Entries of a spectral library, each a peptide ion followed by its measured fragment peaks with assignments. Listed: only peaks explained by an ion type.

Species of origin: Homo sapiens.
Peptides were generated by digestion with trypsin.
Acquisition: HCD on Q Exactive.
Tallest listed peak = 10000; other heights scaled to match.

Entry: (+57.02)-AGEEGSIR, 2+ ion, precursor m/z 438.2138
129.0659	505 b1
158.0927	3799 a2
159.0766	344 int GE-CO
169.0608	308 int GE-H2O
173.1284	325 int SI-CO
175.1193	4585 y1
186.0876	5322 b2
187.0732	361 int GE
201.1238	984 int SI
256.0927	518 int EGS-H2O
271.1760	351 y2-NH3
274.1037	1486 int EGS
281.1536	436 y5++
288.2031	885 y2
315.1315	399 b3
358.2087	239 y3-NH3
375.2362	1311 y3
415.2319	257 y4-NH3
432.2567	3931 y4
543.2888	2373 y5-H2O
561.2998	9053 y5
672.3314	1775 y6-H2O
690.3416	6357 y6
729.3528	966 y7-H2O
747.3629	10000 y7
How sure: high